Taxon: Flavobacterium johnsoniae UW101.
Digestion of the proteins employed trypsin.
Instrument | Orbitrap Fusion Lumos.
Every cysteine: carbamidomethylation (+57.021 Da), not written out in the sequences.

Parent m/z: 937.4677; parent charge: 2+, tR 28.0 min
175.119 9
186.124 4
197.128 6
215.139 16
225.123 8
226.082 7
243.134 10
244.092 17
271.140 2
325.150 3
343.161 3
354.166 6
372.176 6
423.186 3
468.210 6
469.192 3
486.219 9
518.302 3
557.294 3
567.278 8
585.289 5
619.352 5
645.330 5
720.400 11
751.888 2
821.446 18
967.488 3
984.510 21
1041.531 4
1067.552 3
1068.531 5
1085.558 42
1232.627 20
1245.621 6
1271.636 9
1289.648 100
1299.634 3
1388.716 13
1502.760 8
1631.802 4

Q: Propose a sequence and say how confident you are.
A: EIENVGFTYTTTTNKR
P(correct): 99%

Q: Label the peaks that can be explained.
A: y1 (175.119); y4 (518.302); y5 (619.352); y6 (720.400); y7 (821.446); y8 (984.510); y9 (1085.558); y10 (1232.627); y11 (1289.648); y11²⁺ (645.330); y12 (1388.716); y13 (1502.760); y13²⁺ (751.888); y14 (1631.802); b2 (243.134); b3 (372.176); b4 (486.219); b5 (585.289); y8-NH3 (967.488); y9-H2O (1067.552); y9-NH3 (1068.531); y11-H2O (1271.636); b2-H2O (225.123); b3-H2O (354.166); b4-H2O (468.210); b4-NH3 (469.192); b5-H2O (567.278); a2 (215.139); a5 (557.294); int(EN-H2O) (226.082); int(EN) (244.092); int(NVG) (271.140); int(ENV-H2O) (325.150); int(ENV) (343.161)

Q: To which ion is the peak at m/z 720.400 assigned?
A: m/z 720.400 is y6: the last 6 residues (TTTNKR), charge 1+.

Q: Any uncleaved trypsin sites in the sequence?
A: Missed after K15; count 1.